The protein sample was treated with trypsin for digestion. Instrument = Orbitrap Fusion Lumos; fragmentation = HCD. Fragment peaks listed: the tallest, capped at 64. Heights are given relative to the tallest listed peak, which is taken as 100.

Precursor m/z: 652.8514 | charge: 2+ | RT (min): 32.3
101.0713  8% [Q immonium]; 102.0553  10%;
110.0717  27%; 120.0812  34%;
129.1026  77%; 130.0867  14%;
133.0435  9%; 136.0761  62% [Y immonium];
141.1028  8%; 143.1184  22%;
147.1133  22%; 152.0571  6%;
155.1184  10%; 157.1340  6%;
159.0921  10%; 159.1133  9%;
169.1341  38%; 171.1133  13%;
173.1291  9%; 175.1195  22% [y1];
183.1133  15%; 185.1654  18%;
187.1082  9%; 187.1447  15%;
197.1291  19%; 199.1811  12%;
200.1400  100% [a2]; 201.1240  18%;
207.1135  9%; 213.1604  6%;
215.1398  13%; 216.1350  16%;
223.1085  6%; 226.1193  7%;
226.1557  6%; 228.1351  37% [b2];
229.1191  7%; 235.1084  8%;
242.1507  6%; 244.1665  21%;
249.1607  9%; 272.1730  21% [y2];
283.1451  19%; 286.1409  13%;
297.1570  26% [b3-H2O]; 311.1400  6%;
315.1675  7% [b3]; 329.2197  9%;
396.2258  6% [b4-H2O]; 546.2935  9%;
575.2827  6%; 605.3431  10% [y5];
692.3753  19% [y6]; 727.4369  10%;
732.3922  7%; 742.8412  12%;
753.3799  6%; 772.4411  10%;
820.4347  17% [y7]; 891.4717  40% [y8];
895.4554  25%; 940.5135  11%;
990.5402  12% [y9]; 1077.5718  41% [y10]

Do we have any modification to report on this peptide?
None.

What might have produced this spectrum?
NISVAQSGYIPR (0.99)

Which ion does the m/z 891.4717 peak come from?
m/z 891.4717 is identified as y8, representing the last 8 residues (AQSGYIPR), charge 1+.

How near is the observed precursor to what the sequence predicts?
By calculation the m/z is 652.8515, which means an error of -0.2 ppm.